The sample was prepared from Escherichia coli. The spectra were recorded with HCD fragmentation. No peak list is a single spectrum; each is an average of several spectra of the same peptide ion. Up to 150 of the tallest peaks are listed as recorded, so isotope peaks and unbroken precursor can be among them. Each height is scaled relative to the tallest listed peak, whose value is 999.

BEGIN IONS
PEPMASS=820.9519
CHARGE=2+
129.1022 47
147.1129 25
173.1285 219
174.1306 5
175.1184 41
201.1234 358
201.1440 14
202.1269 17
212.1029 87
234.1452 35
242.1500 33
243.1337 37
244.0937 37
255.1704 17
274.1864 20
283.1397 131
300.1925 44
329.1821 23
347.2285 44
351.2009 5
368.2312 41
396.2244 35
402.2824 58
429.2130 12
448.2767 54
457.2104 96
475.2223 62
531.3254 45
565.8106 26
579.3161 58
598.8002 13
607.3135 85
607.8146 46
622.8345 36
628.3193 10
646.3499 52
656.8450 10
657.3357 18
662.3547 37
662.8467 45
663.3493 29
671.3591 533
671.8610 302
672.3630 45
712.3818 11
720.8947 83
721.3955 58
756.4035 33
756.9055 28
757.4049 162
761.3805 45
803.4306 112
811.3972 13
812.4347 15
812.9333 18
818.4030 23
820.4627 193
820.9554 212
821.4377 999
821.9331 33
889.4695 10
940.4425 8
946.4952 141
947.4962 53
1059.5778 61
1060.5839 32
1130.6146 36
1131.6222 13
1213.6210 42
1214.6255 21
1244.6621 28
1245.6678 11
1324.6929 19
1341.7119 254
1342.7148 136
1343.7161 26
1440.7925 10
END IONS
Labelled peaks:
y12^2: 671.3591
b2: 201.1234
y12^2+i: 671.8610
y12: 1341.7119
a2: 173.1285
prec^2: 820.9554
y8: 946.4952
y12+i: 1342.7148
int. PNA: 283.1397
int. PN: 212.1029
y13^2: 720.8947
y9: 1059.5778
y3: 402.2824
y13^2+i: 721.3955
y8+i: 947.4962
y5: 646.3499
y1-H2O: 129.1022
y6: 761.3805
y4: 531.3254
y12-NH3^2: 662.8467
y12^2+2i: 672.3630
b3: 300.1925
y12-H2O^2: 662.3547
y11^2: 622.8345
y10: 1130.6146
int. PNAL: 396.2244
int. ALG: 242.1500
y9+i: 1060.5839
y12-NH3^2+i: 663.3493
y11: 1244.6621
y12+2i: 1343.7161
y10^2: 565.8106
y1: 147.1129
y12-NH3: 1324.6929
prec-NH3^2+i: 812.9333
b2+i: 202.1269
prec-NH3^2: 812.4347
y10+i: 1131.6222
y11+i: 1245.6678
y13-NH3^2: 712.3818
y13: 1440.7925
y7: 889.4695
a2+i: 174.1306
Interpretation: SIVPNALGKDDEVRK (prob. 0.99)
Mods: none
Chemical formula: C70H121N21O24
Monoisotopic mass: 1639.8893 Da
Bond coverage: 12 of 14
Source protein: Formate acetyltransferase 1 (pflB, P09373)
Location: 669-683
Protein's organism: Escherichia coli
Stretches of unproven order: S1-I2, V13-R14